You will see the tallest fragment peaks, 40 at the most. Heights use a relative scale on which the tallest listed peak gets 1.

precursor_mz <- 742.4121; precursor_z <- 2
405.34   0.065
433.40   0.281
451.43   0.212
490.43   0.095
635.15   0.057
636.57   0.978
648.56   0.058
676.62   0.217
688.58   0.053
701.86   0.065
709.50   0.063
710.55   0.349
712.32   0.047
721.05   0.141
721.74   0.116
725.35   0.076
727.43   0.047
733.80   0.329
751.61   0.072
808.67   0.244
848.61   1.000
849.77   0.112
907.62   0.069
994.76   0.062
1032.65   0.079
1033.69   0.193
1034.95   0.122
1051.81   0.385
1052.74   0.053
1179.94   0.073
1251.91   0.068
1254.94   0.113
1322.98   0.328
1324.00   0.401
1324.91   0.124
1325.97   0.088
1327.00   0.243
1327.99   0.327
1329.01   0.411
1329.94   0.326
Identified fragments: 451.43 = y1, 636.57 = y3, 751.61 = y4, 808.67 = y5, 994.76 = y6, 1051.81 = y7, 433.40 = b1, 490.43 = b2, 676.62 = b3, 848.61 = b5, 1033.69 = b7, 648.56 = a3, 733.80 = prec-H2O^2+, 849.77 = b5 M+1, 1052.74 = y7 M+1
Sequence: [TMTpro]-QGWGDGQK[TMTpro]
Match probability: 0.99
Monoisotopic mass: 1482.8076 Da | Share of listed intensity explained: 53% | Backbone bonds with an ion: 6 of 7 | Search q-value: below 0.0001 | From protein: Trinucleotide repeat-containing gene 6A protein (TNRC6A, Q8NDV7) | Location: 837-844 | Observed mass: 1482.810 Da | Order not fixed by the main ion series: G6-Q7

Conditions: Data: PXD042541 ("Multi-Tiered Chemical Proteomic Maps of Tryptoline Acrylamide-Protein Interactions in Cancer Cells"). This sample is of Homo sapiens origin. Experimental condition: strain: Ramos; material: cells. enzyme=trypsin. MS/MS fragmentation: CID. Low-resolution MS/MS; allow 0.5 m/z on fragment masses.